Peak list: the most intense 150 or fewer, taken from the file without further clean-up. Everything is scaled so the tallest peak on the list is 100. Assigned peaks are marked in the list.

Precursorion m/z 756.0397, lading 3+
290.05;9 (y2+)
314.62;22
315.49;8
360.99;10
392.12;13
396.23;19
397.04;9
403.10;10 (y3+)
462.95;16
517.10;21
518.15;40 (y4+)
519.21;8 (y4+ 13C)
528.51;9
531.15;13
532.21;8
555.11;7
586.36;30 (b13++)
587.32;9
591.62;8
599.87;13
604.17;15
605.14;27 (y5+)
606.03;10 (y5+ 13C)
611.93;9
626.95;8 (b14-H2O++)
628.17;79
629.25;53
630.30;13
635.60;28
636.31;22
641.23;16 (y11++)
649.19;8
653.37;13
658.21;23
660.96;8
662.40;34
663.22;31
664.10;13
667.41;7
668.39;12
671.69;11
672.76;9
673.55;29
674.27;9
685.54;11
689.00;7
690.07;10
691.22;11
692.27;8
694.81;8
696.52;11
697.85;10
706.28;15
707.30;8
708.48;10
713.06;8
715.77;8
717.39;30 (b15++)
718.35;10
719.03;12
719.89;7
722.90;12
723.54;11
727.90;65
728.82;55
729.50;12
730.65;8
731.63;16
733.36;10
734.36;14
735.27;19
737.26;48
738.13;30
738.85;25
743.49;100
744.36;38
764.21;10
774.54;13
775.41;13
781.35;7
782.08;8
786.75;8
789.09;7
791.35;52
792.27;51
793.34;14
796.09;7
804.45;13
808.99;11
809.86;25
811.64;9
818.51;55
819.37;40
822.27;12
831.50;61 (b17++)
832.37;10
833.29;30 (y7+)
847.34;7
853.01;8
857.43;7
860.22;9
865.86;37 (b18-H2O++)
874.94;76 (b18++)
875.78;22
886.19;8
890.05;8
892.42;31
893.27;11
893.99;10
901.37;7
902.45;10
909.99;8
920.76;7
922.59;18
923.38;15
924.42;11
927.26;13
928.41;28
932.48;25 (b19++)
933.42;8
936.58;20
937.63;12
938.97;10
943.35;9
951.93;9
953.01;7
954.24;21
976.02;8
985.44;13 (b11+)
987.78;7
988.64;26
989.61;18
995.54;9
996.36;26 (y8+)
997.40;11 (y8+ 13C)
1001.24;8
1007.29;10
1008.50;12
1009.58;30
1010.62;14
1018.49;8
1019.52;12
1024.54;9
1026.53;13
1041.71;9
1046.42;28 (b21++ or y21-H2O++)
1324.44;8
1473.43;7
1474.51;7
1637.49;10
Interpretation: RGTGGVDTAAVADVYDISN(deam)IDR
P(correct): 95%
Formula: C94H152N28O37; Intensity explained: 19%; Bonds covered: 8 of 21; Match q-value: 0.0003; Neutral mass: 2265.097 Da

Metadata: The protein sample was treated with trypsin for digestion. The method of fragmentation was CID. Fragments were measured at unit resolution, so match them within 0.5 m/z.